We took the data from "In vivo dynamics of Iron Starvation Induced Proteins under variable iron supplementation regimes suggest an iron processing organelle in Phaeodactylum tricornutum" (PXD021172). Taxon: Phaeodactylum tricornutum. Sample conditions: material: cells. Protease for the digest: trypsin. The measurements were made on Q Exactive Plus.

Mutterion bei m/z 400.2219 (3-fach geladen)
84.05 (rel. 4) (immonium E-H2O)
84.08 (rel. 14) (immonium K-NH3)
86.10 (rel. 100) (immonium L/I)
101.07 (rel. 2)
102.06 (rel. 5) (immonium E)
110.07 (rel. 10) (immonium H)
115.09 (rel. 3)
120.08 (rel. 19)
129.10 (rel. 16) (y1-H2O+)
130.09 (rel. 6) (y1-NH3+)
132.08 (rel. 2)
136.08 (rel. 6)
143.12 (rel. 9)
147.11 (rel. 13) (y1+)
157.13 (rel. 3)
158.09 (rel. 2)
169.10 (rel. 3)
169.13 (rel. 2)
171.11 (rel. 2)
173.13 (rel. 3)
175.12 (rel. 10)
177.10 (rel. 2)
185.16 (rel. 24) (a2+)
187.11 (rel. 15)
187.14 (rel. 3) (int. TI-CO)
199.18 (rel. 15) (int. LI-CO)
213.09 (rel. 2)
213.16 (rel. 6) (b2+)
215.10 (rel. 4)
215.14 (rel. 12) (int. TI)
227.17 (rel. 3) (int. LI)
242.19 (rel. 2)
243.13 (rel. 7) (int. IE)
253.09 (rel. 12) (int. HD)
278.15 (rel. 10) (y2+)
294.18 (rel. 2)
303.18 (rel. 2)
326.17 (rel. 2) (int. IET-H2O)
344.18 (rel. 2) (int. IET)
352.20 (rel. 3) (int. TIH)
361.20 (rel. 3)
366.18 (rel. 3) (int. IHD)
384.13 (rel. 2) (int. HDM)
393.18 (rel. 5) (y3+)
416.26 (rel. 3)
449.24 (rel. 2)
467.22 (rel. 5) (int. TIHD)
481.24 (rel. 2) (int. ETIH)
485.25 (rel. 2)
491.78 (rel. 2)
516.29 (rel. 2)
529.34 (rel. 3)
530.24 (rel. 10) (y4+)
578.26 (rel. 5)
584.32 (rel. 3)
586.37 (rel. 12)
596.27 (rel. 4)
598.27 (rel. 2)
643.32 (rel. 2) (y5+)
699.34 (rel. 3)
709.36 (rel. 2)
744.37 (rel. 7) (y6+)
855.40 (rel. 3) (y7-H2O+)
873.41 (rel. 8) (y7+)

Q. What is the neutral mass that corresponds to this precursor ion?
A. Neutral mass = 3 × (m/z − 1.00728) = 1197.644 Da.

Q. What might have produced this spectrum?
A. VLIETIHDMK (confident)

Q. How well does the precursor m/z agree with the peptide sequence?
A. With a calculated m/z of 400.2215, the error comes to +0.9 ppm.

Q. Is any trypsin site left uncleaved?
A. No missed cleavages.

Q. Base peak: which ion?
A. The ion immonium L/I gives the peak at m/z 86.10; it corresponds to the immonium ion of leucine or isoleucine.